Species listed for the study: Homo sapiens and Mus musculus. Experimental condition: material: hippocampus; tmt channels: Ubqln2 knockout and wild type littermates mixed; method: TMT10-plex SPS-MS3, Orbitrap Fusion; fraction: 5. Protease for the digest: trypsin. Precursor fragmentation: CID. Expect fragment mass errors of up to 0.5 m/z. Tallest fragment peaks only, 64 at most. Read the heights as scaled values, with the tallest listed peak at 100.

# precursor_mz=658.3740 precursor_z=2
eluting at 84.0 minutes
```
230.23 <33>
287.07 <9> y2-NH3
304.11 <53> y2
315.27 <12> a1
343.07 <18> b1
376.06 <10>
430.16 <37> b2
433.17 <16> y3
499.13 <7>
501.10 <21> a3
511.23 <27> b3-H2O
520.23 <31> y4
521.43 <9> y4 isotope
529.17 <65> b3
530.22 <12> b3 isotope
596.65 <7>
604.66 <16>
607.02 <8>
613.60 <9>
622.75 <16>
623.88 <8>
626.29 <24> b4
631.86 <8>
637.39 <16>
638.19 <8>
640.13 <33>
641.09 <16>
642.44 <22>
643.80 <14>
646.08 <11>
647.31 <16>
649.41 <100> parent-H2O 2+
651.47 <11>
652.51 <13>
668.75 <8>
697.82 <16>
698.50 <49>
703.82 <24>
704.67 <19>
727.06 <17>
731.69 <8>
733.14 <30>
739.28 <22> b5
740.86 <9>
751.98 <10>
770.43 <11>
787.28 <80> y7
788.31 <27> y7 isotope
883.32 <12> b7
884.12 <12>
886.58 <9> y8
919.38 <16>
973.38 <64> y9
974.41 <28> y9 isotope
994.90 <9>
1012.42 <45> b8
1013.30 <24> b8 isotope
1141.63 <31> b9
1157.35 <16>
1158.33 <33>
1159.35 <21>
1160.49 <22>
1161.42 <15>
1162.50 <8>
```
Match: (+229.16)-ISVPLGSEER (0.99)
Elemental formula: C54[13C]4H99N14[15N]O19
Precursor mass error: -0.9 ppm
Matched intensity: 55%
Bonds covered: 9 of 9
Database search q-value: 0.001
Protein: Semaphorin-4B (Sema4b, Q62179)
Taxon: Mus musculus
Neutral mass: 1314.733 Da
Order not shown by the fragments: none